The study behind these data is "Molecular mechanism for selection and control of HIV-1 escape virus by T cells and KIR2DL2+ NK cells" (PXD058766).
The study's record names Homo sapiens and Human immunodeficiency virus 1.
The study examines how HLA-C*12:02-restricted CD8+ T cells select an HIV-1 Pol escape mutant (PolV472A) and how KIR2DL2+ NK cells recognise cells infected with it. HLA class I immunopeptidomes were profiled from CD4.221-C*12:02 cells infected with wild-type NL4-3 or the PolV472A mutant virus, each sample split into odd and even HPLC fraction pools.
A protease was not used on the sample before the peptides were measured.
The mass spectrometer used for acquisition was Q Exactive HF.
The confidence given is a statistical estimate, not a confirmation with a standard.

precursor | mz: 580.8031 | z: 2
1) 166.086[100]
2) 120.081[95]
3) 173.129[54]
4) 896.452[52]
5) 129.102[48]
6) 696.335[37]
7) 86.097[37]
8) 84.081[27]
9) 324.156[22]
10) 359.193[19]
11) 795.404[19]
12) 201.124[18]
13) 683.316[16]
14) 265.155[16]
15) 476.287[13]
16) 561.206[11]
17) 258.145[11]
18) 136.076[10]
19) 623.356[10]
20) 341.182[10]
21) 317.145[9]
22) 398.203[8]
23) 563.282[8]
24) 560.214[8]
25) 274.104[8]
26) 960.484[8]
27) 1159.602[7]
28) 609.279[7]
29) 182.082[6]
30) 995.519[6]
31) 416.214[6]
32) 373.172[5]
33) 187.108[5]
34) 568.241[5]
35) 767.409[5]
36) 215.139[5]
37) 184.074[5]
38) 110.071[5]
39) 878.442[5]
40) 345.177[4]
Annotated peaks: imm K-NH3 (84.081) | imm L/I (86.097) | imm F (120.081) | y1 (166.086) | a2 (173.129) | b2 (201.124) | y2 (265.155) | int. TGD (274.104) | int. TGDV (373.172) | b4 (476.287) | b5 (623.356) | b8-H2O (878.442) | b8 (896.452) | y8 (960.484) | b9 (995.519)
Putative peptide: SIKFFTGDVF - 99%
Chemical formula: C57H81N11O15; Calculated monoisotopic mass: 1159.5914 Da; Mass error: +0.2 ppm; Intensity explained: 60%; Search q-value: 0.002; Species: Homo sapiens; Neutral mass: 1159.592 Da